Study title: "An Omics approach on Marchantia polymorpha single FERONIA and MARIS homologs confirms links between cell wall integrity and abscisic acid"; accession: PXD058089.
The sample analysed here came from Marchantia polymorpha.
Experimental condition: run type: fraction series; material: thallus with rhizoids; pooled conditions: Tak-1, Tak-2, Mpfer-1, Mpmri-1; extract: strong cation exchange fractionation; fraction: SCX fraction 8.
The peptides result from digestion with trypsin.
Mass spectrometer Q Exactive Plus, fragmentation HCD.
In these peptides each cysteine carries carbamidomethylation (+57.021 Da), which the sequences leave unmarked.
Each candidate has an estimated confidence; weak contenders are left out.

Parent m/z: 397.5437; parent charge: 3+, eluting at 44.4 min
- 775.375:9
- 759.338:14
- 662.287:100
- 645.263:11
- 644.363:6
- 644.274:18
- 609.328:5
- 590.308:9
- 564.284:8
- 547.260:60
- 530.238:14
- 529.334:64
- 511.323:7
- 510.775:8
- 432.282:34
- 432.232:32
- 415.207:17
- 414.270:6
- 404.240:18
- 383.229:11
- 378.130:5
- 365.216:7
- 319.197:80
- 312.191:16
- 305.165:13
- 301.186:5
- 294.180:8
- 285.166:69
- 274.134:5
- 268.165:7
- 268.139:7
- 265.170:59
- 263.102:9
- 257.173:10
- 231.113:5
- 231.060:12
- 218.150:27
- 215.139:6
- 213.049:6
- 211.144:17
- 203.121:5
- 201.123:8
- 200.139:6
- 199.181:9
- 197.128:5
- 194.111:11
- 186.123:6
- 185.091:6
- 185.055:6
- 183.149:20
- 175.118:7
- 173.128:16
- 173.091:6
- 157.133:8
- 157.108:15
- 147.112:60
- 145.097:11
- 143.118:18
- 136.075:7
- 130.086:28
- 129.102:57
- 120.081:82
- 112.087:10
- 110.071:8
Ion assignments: 147.112 [y1 +K]; 218.150 [y2 +A]; 319.197 [y3 +T]; 432.282 [y4 +L]; 529.334 [y5 +P]; 265.170 [y5 2+]; 644.363 [y6 +D]; 285.166 [b2 +RQ]; 432.232 [b3 +F]; 547.260 [b4 +D]; 274.134 [b4 2+]; 662.287 [b5 +D]; 759.338 [b6 +P]; 129.102 [y1-H2O]; 130.086 [y1-NH3]; 200.139 [y2-H2O]; 201.123 [y2-NH3]; 301.186 [y3-H2O]; 414.270 [y4-H2O]; 511.323 [y5-H2O]; 268.139 [b2-NH3]; 415.207 [b3-NH3]; 530.238 [b4-NH3]; 644.274 [b5-H2O]; 645.263 [b5-NH3]; 257.173 [a2]; 404.240 [a3]; 145.097 [TA-CO internal]; 173.091 [TA internal]; 183.149 [PL-CO internal]; 197.128 [LT-H2O internal]; 211.144 [PL internal]; 215.139 [LT internal]; 231.060 [DD internal]; 263.102 [FD internal]; 294.180 [PLT-H2O internal]; 312.191 [PLT internal]; 378.130 [FDD internal]; 383.229 [PLTA internal]; 112.087 [imm(R-NH3)]; 120.081 [imm(F)]
Candidates:
  RQFDDPLTAK (very high)
Mods: none
Calculated mass: 1189.6091 Da
Mass error: +0.1 ppm
Cleavages seen: 8 of 9
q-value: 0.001
From protein: Uncharacterized protein (AXG93_1962s1700, A0A176WF98)
Precursor neutral mass: 1189.609 Da
Peptide ends: one end was not made by the enzyme
Order not fixed by the main ion series: R1-Q2